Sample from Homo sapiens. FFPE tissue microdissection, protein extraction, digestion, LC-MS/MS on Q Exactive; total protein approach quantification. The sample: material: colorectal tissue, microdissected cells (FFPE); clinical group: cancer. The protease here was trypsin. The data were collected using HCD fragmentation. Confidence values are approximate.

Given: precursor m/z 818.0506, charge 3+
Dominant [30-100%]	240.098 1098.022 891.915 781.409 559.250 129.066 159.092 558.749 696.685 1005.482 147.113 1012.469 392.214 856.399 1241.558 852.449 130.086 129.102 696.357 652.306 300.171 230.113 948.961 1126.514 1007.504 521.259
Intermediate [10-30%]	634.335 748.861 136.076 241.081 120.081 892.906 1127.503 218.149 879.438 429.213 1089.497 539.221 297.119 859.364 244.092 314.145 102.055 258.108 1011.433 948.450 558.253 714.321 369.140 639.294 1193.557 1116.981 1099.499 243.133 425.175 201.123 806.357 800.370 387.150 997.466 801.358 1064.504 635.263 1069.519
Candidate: EQGQNLARQWNN(+0.98)C(+57.02)AFLESSAK
Certainty: 75%
Other possibilities: EQGQNLARQWN(+0.98)NC(+57.02)AFLESSAK [25%]
The doubt is over which residue is modified.
Ion assignments under the best match:
147.113 y1
218.149 y2
392.214 y4
521.259 y5
634.335 y6
781.409 y7
852.449 y8
1012.469 y9
1127.503 y10
1241.558 y11
714.321 y12²⁺
856.399 y14²⁺
891.915 y15²⁺
948.450 y16²⁺
1005.482 y17²⁺
1069.519 y18²⁺
1098.022 y19²⁺
258.108 b2
129.102 y1-H2O
130.086 y1-NH3
201.123 y2-NH3
1089.497 y19-NH3²⁺
240.098 b2-H2O
241.081 b2-NH3
297.119 b3-H2O
425.175 b4-H2O
539.221 b5-H2O
652.306 b6-H2O
879.438 b8-H2O
1007.504 b9-H2O
102.055 a1
230.113 a2
243.133 internal LE
314.145 internal QGQ
120.081 F immonium
159.092 W immonium